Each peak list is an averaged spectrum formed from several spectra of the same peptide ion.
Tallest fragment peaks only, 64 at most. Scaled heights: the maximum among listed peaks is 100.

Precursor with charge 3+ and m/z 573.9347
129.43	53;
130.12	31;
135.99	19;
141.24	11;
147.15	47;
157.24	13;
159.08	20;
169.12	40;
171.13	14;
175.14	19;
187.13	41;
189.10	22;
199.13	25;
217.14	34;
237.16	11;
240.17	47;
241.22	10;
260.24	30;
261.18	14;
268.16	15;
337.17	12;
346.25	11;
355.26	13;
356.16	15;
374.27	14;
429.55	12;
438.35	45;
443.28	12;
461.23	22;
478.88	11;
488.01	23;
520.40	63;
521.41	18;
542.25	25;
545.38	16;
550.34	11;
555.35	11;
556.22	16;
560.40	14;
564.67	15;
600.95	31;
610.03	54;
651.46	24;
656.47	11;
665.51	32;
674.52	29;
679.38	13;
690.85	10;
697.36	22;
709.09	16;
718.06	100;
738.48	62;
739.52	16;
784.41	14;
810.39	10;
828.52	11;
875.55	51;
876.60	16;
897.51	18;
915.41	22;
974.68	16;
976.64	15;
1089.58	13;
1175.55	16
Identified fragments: 147.15 is y1+, 260.24 is y2+, 520.40 is y4+, 651.46 is y5+, 738.48 is y6+, 875.55 is y7+, 438.35 is y7++, 974.68 is y8+, 488.01 is y8++, 1089.58 is y9+, 545.38 is y9++, 610.03 is y10++, 674.52 is y11++, 718.06 is y12++, 187.13 is b2+, 600.95 is b11++, 130.12 is y1-NH3+, 665.51 is y11-H2O++, 709.09 is y12-H2O++, 169.12 is b2-H2O+, 268.16 is b3-H2O+, 355.26 is b4-H2O+, 159.08 is a2+, 521.41 is y4+ isotope, 739.52 is y6+ isotope, 876.60 is y7+ isotope
Call: EGVSEEDVHSMPYLK
Reliability: 99%
Other possibilities: none found
Molecular formula: C74H114N18O27S
Share of listed intensity explained: 57%
Bonds covered: 12 of 14

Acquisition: Source organism: Zea mays. Fragmentation technique: HCD. Fragment masses are of low resolution, good to about 0.5 m/z.